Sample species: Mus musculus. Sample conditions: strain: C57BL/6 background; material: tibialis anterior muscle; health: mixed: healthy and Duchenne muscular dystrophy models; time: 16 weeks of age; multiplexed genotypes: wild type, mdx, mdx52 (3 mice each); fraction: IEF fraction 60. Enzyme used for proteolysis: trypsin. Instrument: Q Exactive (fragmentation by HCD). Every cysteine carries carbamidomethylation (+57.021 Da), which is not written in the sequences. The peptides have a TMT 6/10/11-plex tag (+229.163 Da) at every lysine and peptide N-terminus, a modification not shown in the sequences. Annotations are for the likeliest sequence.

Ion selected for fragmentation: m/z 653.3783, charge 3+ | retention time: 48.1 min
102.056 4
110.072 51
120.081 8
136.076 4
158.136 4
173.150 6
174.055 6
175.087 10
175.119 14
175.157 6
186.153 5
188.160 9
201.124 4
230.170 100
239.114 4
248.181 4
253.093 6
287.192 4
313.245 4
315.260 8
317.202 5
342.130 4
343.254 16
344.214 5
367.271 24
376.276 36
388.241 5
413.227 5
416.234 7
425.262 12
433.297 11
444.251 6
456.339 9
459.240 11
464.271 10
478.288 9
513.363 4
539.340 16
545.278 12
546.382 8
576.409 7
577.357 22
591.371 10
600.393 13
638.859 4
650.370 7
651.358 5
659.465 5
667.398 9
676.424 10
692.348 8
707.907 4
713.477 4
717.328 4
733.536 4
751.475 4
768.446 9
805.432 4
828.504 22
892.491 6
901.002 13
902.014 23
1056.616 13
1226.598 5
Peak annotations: 102.056 [Imm-E]; 120.081 [Imm-F]; 230.170 [tag ion]; 287.192 [b1]; 367.271 [y2++]; 376.276 [y1]; 388.241 [a2]; 416.234 [b2]; 545.278 [b3]; 577.357 [y6++]; 692.348 [b4]; 733.536 [y2]; 805.432 [b5]
Suggested sequence: GEEFLSAFDKK [0.99]
Modifications: only the fixed ones | Elemental formula: C82[13C]12H147N16[15N]3O25 | Error: +0.1 ppm | Bond coverage: 7 of 10 | Protein: Proline-rich coiled-coil 2B (Prrc2b, F8WHT3) | Taxon: Mus musculus | Order not shown by the fragments: S6-D9